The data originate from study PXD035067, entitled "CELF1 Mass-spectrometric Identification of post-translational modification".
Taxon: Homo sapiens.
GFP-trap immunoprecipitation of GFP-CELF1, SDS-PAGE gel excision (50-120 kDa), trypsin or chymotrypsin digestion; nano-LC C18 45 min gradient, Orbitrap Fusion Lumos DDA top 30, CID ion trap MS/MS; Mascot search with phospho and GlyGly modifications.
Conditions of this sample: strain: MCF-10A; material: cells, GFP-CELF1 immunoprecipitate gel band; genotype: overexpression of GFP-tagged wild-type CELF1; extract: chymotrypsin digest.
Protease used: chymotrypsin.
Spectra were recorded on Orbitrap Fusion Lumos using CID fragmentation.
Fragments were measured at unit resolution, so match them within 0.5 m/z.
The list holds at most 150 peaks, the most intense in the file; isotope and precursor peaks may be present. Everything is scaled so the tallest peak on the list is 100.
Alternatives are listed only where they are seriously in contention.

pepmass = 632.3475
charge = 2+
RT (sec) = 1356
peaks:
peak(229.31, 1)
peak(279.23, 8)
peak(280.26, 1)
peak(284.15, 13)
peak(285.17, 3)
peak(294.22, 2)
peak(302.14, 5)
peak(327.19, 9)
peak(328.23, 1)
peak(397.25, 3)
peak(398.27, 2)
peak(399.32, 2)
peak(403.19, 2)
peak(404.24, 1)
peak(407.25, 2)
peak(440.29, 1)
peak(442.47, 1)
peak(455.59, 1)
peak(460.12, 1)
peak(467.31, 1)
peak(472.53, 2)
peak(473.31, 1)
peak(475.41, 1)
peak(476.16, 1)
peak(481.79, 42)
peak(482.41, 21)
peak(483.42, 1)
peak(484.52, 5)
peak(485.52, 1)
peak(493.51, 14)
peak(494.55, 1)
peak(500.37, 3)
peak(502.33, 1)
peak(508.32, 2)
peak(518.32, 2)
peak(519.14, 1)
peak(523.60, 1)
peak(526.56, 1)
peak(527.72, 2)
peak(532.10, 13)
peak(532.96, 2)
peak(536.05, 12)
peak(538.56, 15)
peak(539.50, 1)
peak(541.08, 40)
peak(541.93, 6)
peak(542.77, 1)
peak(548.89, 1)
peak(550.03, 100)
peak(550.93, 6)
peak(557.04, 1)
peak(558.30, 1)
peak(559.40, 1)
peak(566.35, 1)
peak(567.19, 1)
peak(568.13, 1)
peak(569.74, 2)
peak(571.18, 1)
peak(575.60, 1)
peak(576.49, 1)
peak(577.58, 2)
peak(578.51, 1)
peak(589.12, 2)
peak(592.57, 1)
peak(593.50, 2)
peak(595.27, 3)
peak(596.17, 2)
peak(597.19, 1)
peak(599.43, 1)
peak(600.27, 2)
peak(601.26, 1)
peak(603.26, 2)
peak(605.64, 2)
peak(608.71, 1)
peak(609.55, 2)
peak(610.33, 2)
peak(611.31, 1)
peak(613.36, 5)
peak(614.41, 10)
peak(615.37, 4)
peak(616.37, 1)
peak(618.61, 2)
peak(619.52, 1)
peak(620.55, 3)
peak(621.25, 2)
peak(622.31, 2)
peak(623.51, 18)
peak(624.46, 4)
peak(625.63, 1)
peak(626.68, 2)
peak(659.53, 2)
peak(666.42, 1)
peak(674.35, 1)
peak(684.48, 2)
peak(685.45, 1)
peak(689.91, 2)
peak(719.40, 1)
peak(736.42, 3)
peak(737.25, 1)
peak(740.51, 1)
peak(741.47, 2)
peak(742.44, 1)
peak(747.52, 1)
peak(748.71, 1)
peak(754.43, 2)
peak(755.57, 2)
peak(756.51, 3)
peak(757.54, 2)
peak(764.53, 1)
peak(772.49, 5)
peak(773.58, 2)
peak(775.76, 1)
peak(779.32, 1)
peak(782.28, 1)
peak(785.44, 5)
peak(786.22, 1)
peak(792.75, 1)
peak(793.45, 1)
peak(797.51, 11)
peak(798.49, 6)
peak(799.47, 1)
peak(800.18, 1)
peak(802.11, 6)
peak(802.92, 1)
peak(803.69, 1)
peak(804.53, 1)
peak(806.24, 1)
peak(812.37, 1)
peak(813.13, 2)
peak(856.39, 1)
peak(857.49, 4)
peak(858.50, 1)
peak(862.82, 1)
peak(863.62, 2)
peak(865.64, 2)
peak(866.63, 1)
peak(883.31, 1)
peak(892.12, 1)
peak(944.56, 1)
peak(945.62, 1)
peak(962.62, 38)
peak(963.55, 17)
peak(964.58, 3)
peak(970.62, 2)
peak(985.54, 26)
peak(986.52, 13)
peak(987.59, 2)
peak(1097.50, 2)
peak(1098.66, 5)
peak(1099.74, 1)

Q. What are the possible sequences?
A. STIPTKQTQIF
Certainty: firm
Other possibilities: none

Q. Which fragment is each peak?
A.
mz,ion
279.23,y2
284.15,b3-H2O
302.14,b3
481.79,y8^2
493.51,b9^2
500.37,b5
538.56,y9^2
541.08,b10-H2O^2
550.03,b10^2
623.51,precursor-H2O^2
756.51,b7
757.54,b7 13C
857.49,b8
858.50,b8 13C
962.62,y8
963.55,y8 13C
985.54,b9
986.52,b9 13C
1098.66,b10
1099.74,b10 13C

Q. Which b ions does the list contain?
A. b3, b5, b7, b8, b9 and b10.

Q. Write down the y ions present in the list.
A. y2, y8 and y9.